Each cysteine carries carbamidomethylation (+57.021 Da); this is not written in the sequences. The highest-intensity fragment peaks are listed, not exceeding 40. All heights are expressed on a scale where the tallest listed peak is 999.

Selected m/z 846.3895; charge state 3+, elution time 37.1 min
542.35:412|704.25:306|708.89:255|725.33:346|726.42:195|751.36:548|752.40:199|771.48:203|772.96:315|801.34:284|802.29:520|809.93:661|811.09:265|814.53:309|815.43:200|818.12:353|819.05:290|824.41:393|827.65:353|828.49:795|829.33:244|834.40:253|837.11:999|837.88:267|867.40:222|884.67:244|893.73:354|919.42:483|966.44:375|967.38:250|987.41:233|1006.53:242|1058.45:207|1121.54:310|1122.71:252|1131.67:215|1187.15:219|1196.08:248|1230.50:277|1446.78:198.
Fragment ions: 708.89 is b11 2+, 751.36 is y6, 752.40 is y6 isotope, 801.34 is b6, 809.93 is b13 2+, 818.12 is y14 2+, 893.73 is b15 2+, 919.42 is y8, 1006.53 is y9, 1121.54 is y10, 1122.71 is y10 isotope, 1187.15 is b20-H2O 2+, 1196.08 is b20 2+, 1230.50 is b10
Rank 1: HEEEIYTSLQWDSPAPDTYQK, 90%
Mods: none | Molecular formula: C113H161N27O40 | Error: +2.9 ppm | Intensity explained: 35% | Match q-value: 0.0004 | Observed mass: 2536.147 Da

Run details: Sample details: run type: standard; material: synthetic tryptic peptide pool. The measurements used Orbitrap Fusion ETD as the mass spectrometer and CID for fragmentation. Fragment masses are of low resolution, good to about 0.5 m/z. The peptides are synthetic standards.